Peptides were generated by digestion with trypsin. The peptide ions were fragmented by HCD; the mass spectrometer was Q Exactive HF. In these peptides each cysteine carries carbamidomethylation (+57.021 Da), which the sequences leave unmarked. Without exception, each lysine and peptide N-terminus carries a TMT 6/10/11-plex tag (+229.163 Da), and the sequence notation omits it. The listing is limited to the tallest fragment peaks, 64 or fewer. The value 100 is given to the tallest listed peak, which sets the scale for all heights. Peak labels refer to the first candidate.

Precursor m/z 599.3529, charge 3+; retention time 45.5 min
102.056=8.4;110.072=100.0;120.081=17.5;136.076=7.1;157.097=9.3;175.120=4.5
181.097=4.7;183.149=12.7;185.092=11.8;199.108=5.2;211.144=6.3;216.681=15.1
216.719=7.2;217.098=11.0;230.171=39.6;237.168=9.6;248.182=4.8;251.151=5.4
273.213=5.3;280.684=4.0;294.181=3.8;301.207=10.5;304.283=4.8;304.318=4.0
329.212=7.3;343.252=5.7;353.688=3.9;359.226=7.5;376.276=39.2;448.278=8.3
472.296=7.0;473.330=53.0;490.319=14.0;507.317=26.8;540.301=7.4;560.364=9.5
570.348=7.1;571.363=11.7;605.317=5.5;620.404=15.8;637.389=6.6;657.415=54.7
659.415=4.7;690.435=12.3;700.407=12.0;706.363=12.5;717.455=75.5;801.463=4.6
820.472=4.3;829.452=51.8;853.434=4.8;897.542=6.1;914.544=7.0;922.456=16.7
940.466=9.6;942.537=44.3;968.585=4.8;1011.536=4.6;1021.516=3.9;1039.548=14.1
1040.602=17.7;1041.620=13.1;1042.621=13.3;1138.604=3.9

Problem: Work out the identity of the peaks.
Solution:
- Imm-E, 102.056
- Imm-H, 110.072
- int(PL-CO), 183.149
- int(PL), 211.144
- intact tag, 230.171
- int(LH), 251.151
- y1, 376.276
- b2, 472.296
- y2, 507.317
- b7++, 540.301
- b3, 571.363
- y3, 620.404
- b4, 700.407
- y4, 717.455
- b5, 829.452
- a6, 914.544
- b6, 942.537

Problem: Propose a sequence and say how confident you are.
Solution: ELVEELHPLMK, firm

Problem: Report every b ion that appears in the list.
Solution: b2, b3, b4, b5, b6 and b7.